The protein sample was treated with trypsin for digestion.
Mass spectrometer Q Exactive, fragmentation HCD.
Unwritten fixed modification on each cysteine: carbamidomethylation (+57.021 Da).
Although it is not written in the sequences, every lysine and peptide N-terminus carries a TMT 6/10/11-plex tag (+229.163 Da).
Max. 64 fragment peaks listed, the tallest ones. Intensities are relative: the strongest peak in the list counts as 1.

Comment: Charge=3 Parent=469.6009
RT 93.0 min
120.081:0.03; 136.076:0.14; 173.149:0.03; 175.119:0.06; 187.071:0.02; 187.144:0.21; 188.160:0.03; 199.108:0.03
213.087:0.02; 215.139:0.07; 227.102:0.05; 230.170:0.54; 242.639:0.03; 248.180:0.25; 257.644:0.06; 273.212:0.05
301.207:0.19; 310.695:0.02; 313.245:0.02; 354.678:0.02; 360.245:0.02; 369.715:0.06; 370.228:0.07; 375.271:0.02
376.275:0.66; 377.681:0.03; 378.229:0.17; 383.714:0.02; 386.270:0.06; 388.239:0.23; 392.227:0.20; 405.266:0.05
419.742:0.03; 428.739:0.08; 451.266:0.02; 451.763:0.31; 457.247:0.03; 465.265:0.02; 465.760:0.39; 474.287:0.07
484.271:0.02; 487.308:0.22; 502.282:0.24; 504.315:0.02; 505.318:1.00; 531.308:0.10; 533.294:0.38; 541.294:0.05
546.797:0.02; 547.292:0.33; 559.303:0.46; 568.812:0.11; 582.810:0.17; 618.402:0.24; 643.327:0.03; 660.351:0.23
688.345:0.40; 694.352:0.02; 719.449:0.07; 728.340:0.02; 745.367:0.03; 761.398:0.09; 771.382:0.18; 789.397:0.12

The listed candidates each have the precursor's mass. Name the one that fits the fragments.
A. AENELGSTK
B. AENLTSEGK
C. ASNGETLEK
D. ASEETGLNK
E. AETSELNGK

The answer is C.

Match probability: 99%
Assigned peaks: 187.071 -> GE internal, 187.144 -> TL-CO internal, 215.139 -> TL internal, 230.170 -> intact tag, 273.212 -> a1, 301.207 -> b1, 360.245 -> a2, 370.228 -> b2-H2O, 376.275 -> y1, 388.239 -> b2, 474.287 -> a3, 484.271 -> b3-H2O, 487.308 -> y2-H2O, 502.282 -> b3, 505.318 -> y2, 531.308 -> a4, 541.294 -> b4-H2O, 559.303 -> b4, 618.402 -> y3, 660.351 -> a5, 688.345 -> b5, 719.449 -> y4, 761.398 -> a6, 771.382 -> b6-H2O, 789.397 -> b6